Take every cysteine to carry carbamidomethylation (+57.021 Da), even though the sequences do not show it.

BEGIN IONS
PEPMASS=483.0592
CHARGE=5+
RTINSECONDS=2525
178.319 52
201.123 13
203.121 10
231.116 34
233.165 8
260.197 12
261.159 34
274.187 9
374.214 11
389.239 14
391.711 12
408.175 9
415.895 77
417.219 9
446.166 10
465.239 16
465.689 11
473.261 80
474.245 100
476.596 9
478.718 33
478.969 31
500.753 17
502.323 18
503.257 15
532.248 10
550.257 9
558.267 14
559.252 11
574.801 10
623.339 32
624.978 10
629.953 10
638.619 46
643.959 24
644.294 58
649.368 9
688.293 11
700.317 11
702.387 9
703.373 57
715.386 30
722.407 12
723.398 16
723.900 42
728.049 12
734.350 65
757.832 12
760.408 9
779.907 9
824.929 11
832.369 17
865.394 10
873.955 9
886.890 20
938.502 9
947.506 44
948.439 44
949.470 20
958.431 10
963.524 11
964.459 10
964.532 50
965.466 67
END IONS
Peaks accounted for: 274.187 [y2], 728.049 [z21(3+)], 760.408 [c15(2+)], 824.929 [c16(2+)]
Matches:
#1 VNRPGGGSLQAQHLSEANIAHVR, 60%
Precursor neutral mass: 2410.260 Da

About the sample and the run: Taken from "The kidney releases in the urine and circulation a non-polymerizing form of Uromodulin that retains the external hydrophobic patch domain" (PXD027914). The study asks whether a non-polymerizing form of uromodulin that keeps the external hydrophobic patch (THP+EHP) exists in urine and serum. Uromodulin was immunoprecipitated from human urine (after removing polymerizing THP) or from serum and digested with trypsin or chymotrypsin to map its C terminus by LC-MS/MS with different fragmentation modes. The peptides result from digestion with trypsin. Precursors were fragmented using EThcD.